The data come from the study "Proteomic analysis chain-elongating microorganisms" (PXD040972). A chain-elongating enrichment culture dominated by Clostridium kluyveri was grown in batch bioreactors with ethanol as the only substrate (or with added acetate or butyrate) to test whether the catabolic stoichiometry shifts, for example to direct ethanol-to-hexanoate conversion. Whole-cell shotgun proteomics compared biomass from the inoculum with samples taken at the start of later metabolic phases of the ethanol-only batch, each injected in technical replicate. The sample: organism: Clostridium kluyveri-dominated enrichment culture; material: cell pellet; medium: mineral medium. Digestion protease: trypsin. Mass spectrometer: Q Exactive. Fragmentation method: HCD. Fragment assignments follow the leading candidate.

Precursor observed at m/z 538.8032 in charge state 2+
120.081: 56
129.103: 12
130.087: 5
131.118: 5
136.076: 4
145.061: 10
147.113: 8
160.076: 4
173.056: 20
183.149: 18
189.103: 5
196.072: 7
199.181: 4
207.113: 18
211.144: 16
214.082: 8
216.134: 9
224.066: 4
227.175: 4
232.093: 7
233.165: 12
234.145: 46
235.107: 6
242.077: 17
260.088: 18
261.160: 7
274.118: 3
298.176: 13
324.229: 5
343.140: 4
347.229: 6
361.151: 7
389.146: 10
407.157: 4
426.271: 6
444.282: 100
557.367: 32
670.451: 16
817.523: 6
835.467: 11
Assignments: y1 +K 147.113, y2 +S 234.145, y3 +I 347.229, y4 +P 444.282, y5 +I 557.367, y6 +I 670.451, y7 +F 817.523, b2 +DG 173.056, b3 +S 260.088, b4 +F 407.157, y1-H2O 129.103, y1-NH3 130.087, y2-H2O 216.134, y4-H2O 426.271, b3-H2O 242.077, b4-H2O 389.146, a2 145.061, a3 232.093, int IP-CO 183.149, int II-CO 199.181, int SF-CO 207.113, int IP 211.144, int II 227.175, int FI-CO 233.165, int SF 235.107, int FI 261.160, int PIS 298.176, int IIP 324.229, imm. F 120.081
Best hit: DGSFIIPISK [0.99]
PTMs: none; Calculated monoisotopic mass: 1075.5914 Da; Error: +0.5 ppm; Backbone bonds with an ion: 8 of 9; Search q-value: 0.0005